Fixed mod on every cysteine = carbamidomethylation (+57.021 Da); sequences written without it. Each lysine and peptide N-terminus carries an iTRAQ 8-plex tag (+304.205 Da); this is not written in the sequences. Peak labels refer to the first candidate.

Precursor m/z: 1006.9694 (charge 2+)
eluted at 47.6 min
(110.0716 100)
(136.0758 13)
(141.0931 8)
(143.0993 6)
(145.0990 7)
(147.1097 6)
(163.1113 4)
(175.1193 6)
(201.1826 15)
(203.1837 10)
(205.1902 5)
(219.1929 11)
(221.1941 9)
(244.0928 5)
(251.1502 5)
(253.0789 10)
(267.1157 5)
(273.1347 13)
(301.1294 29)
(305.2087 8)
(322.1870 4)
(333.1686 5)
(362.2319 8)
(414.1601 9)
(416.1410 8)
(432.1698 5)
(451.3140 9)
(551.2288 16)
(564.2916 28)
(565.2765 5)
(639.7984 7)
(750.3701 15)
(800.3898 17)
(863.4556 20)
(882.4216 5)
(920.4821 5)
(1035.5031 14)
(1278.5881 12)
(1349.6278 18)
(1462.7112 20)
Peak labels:
* 551.2288 = y4
* 362.2319 = b1
* 564.2916 = b3
* 750.3701 = b4
* 863.4556 = b5
* 920.4821 = b6
* 1035.5031 = b7
* 1278.5881 = b9
* 1349.6278 = b10
* 1462.7112 = b11
* 800.3898 = b12^2
* 244.0928 = int DQ
* 251.1502 = int IH
* 273.1347 = int HY-CO
* 301.1294 = int HY
* 322.1870 = int AIH
* 416.1410 = int GDQD
* 432.1698 = int HYM
* 110.0716 = imm H
* 136.0758 = imm Y
Proposed peptide: GSDWLGDQDAIHYMT
Confidence: secure
Monoisotopic mass: 2011.9252 Da
Intensity explained: 70%
Bonds covered: 10 of 14
Precursor neutral mass: 2011.924 Da
Specificity: one end was not made by the enzyme

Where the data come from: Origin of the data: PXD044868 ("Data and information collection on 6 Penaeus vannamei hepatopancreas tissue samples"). Organism: Penaeus vannamei. The sample: material: hepatopancreas; treatment: white spot syndrome virus infection; time: 12 h post infection. The protease here was trypsin. Instrument: Q Exactive HF.